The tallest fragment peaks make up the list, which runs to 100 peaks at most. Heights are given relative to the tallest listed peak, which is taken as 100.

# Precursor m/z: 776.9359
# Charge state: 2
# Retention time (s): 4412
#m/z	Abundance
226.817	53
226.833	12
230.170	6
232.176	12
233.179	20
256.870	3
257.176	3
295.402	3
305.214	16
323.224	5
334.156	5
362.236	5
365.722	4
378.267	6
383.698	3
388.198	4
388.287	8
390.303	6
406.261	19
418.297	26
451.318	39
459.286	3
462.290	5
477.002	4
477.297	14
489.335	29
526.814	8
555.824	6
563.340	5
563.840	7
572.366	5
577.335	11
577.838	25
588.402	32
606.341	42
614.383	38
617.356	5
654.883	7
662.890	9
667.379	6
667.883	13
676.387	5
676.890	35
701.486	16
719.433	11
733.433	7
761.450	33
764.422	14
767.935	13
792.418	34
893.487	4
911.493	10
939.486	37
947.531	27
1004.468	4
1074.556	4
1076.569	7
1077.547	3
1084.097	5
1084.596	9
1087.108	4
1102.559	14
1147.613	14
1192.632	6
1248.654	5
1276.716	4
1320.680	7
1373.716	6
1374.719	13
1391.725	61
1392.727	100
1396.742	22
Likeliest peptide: [+304.2071]-TAEWFYK[+304.2071]
Est. probability: 99%
Modified residues: a TMTpro tag on the N-terminus and a TMTpro tag on K7
Calculated mass: 1551.8583 Da
Precursor mass error: -0.7 ppm
Intensity explained: 36%
Backbone bonds with an ion: 6 of 6
Precursor neutral mass: 1551.857 Da
Annotated peaks:
  451.318 y1
  614.383 y2
  761.450 y3
  947.531 y4
  1076.569 y5
  1147.613 y6
  406.261 b1
  477.297 b2
  606.341 b3
  792.418 b4
  939.486 b5
  1102.559 b6
  459.286 b2-H2O
  378.267 a1
  764.422 a4
  911.493 a5
  1074.556 a6
  767.935 prec-H2O++
  305.214 cleaved tag

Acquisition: The digesting enzyme was trypsin. Note that the instrument was Orbitrap Fusion Lumos.